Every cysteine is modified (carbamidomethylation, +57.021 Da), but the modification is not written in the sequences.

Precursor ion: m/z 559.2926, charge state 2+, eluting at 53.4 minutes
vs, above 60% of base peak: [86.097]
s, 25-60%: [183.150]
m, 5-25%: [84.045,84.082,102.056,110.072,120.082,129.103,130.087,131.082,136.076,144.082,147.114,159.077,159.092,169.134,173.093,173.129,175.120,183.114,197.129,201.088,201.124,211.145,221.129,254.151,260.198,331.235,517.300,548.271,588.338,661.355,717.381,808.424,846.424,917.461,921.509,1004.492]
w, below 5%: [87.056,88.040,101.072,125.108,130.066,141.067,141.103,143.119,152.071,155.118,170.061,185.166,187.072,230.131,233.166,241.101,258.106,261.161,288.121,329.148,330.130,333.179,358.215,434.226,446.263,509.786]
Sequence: LSAEEAADALK
Estimated probability: 0.99
Other candidates: nothing close
Modifications: none; Chemical formula: C47H80N12O19; Monoisotopic mass: 1116.5663 Da; Cleavages seen: 10 of 10; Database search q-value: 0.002; Precursor neutral mass: 1116.571 Da; Peptide ends: one end was not made by the enzyme
Fragment ions: imm. L/I (86.097), a2 (173.129), y1-H2O (129.103), imm. K-NH3 (84.082), b2 (201.124), y1 (147.114), b2-H2O (183.114), b3-H2O (254.151), SA internal (159.077), y7 (717.381), y6 (588.338), y1-NH3 (130.087), y3 (331.235), AE internal (201.088), y10 (1004.492), y9 (917.461), imm. E (102.056), imm. E-H2O (84.045), y8 (846.424), AE-CO internal (173.093), SA-CO internal (131.082), y5 (517.300), y2 (260.198), y4 (446.263), AD internal (187.072), AEE internal (330.130), AADA internal (329.148), imm. D (88.040), SAE internal (288.121), SA-H2O internal (141.067)

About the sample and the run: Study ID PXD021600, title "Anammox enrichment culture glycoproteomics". The study covers Candidatus Kuenenia stuttgartensis and Candidatus Brocadia sapporoensis. Recorded for this sample: material: enrichment culture biomass. The proteins were cleaved with trypsin. How were the spectra acquired? On Q Exactive, using HCD.